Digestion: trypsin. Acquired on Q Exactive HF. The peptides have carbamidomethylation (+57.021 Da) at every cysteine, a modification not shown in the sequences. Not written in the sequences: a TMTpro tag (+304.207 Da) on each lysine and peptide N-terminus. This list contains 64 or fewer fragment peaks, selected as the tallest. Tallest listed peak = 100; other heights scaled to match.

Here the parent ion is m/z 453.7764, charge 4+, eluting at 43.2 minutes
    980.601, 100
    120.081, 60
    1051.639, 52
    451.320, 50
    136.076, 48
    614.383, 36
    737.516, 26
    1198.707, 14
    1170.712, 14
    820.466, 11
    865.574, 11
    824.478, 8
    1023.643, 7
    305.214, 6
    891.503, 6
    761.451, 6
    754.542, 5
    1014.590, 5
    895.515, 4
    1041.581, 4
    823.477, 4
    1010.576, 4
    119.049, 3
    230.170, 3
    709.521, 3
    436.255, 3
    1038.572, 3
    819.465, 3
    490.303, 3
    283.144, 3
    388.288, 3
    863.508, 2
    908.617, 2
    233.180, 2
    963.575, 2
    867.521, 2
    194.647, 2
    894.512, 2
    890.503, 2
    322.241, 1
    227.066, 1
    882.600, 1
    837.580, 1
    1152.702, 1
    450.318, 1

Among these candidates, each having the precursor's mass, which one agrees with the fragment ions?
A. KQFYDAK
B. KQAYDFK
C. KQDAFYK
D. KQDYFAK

Answer: C

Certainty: very strong
Assigned peaks: 451.320 y1, 614.383 y2, 761.451 y3, 737.516 b1, 865.574 b2, 980.601 b3, 1051.639 b4, 1198.707 b5, 963.575 b3-17, 709.521 a1, 837.580 a2, 1023.643 a4, 1170.712 a5, 120.081 immonium F, 136.076 immonium Y, 305.214 intact tag